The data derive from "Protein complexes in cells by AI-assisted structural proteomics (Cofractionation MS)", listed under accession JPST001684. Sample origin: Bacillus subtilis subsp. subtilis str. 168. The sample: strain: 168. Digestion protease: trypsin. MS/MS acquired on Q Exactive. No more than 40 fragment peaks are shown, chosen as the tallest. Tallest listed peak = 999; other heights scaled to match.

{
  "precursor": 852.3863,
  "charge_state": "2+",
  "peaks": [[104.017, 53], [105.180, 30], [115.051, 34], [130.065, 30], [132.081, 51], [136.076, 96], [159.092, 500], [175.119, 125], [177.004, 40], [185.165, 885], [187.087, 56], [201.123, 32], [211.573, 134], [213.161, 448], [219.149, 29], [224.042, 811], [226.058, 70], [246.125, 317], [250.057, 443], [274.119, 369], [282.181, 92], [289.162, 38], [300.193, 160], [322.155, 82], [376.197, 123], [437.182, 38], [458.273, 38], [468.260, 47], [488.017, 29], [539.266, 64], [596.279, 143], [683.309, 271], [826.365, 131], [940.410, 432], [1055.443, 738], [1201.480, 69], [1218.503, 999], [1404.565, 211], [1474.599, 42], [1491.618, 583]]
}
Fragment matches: {"y1": 175.119, "y2": 289.162, "y3": 376.197, "y4": 539.266, "y5": 596.279, "y6": 683.309, "y7": 826.365, "y8": 940.410, "y9": 1055.443, "y10": 1218.503, "y11": 1404.565, "y12": 1491.618, "b2": 213.161, "b3": 300.193, "y10-NH3": 1201.480, "y12-NH3": 1474.599, "b3-H2O": 282.181, "b4-H2O": 468.260, "a2": 185.165, "IS internal": 201.123, "SW-CO internal": 246.125, "SW internal": 274.119, "SWY internal": 437.182, "Y immonium": 136.076, "W immonium": 159.092}
Best match: VISWYDNE[+14.0157]SGYSNR 90%
Protein: Glyceraldehyde-3-phosphate dehydrogenase 1 (gapA, P09124)
Location: 309-322
Organism: Bacillus subtilis
Order taken from the database: V1-I2